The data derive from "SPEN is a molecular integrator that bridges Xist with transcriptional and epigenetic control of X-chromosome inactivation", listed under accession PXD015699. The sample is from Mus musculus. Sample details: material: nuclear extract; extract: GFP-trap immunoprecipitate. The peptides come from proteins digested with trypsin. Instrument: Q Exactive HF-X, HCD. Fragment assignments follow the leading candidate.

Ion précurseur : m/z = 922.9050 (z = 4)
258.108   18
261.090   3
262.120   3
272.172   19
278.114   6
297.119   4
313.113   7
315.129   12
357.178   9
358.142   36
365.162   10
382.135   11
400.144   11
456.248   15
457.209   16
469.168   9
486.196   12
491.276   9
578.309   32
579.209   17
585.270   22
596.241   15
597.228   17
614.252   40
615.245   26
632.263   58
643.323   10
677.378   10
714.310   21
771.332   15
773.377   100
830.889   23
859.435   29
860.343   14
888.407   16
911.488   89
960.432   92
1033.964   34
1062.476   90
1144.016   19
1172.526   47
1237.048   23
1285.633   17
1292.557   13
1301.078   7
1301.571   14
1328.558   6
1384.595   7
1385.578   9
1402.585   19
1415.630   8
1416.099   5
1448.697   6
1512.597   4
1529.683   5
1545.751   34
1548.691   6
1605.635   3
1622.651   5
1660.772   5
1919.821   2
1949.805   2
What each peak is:
491.276,y4
578.309,y5 +S
677.378,y6 +V
911.488,y8 +PH
456.248,y8++
1285.633,y12
643.323,y12++
1448.697,y13 +Y
1545.751,y14 +P
773.377,y14++
1660.772,y15 +D
830.889,y15++
888.407,y16++ +D
960.432,y18++ +GS
1033.964,y19++ +F
1062.476,y20++ +G
1144.016,y21++ +Y
1172.526,y22++ +G
1237.048,y23++ +E
1301.078,y24++ +Q
632.263,b7
1402.585,b14
1292.557,y24-NH3++
313.113,b4-NH3
400.144,b5-NH3
486.196,b6-H2O
614.252,b7-H2O
615.245,b7-NH3
1328.558,b13-NH3
1384.595,b14-H2O
1385.578,b14-NH3
1605.635,b16-NH3
258.108,internal QE
261.090,internal ME
262.120,internal GFG
278.114,internal GYG
297.119,internal QEG-H2O
315.129,internal QEG
357.178,internal EVQ
358.142,internal PME
457.209,internal PMEV
585.270,internal PMEVQ
714.310,internal PMEVQE
1301.571,y24++ isotope
Likeliest peptide: QGSGSSQPMEVQEGYGFGSDDPYSSAEPHVSGMKR
Est. probability: 99%
Formula: C154H230N44O58S2
Theoretical neutral mass: 3687.5842 Da
Explained intensity: 84%
Backbone bonds with an ion: 17 of 34
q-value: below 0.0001
Protein match: Transcription intermediary factor 1-beta (Trim28, Q62318)
Location: 436-470
Order taken from the database: Q1-Q7, P8-V11, G18-S19, S24-E27, P28-H29, G32-R35